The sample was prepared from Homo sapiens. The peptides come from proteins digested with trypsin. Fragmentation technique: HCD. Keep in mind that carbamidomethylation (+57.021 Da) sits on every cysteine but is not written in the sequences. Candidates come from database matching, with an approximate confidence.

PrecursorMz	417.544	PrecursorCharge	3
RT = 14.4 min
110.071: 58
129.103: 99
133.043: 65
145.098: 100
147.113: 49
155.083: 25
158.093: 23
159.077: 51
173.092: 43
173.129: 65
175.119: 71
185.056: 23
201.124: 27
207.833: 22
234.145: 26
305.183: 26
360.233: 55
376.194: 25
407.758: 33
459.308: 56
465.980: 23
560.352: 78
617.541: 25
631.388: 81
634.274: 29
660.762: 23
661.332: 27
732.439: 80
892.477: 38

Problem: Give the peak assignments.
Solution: 133.043 [imm. C(cam)], 145.098 [a(2)], 155.083 [b(2)-H2O], 158.093 [y(1)-NH3], 159.077 [int TG], 173.092 [b(2)], 173.129 [int TV-CO], 175.119 [y(1)], 201.124 [int TV], 360.233 [y(3)], 459.308 [y(4)], 560.352 [y(5)], 631.388 [y(6)], 732.439 [y(7)], 892.477 [y(8)]

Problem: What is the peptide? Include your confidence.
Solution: ATGECTATVGKR
Certainty: very high

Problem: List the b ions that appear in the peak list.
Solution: b2.

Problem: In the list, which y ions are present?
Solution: y1, y3, y4, y5, y6, y7 and y8.